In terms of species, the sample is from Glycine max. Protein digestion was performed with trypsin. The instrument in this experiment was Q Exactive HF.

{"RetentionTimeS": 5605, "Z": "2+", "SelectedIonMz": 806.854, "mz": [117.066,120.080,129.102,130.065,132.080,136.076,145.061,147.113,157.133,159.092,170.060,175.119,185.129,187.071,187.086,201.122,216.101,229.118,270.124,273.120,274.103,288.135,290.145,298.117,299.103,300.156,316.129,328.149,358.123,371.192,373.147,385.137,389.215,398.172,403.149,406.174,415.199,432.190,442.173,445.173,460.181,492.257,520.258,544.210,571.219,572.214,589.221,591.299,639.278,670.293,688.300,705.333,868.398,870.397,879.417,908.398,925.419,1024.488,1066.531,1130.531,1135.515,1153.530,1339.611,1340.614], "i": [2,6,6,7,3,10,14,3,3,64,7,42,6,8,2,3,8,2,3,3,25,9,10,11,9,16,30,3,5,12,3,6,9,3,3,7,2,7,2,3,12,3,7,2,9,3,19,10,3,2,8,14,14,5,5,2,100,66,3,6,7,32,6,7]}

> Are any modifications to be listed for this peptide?
No reportable modification.

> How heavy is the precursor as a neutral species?
Computed: 1611.693 Da. Method: (m/z − 1.00728) × 2.

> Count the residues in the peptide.
Length: 14 residues.

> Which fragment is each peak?
175.119 y1 +R, 290.145 y2 +D, 389.215 y3 +V, 520.258 y4 +M, 591.299 y5 +A, 705.333 y6 +N, 868.398 y7 +Y, 925.419 y8 +G, 1024.488 y9 +V, 1153.530 y10 +E, 1339.611 y11 +W, 145.061 b2 +SG, 274.103 b3 +E, 460.181 b4 +W, 589.221 b5 +E, 688.300 b6 +V, 273.120 y2-NH3, 908.398 y8-NH3, 1135.515 y10-H2O, 442.173 b4-H2O, 571.219 b5-H2O, 670.293 b6-H2O, 117.066 a2, 432.190 a4, 187.071 internal GE, 201.122 internal EV-CO, 229.118 internal EV, 288.135 internal EW-CO, 298.117 internal EW-H2O, 316.129 internal EW, 406.174 internal GYNA, 415.199 internal WEV, 445.173 internal EWE, 136.076 immonium Y, 159.092 immonium W, 1340.614 y11 13C

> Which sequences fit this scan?
SGEWEVGYNAMVDR
Confidence: almost certain, 99%

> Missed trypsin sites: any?
No missed sites.

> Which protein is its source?
RuBisCO large subunit-binding protein subunit alpha, chloroplastic (LOC100806471, I1LL24), residues 515 to 528.

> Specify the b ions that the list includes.
b2, b3, b4, b5 and b6.

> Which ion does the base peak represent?
It is y8 at m/z 925.419: the last 8 residues (GYNAMVDR), charge 1+.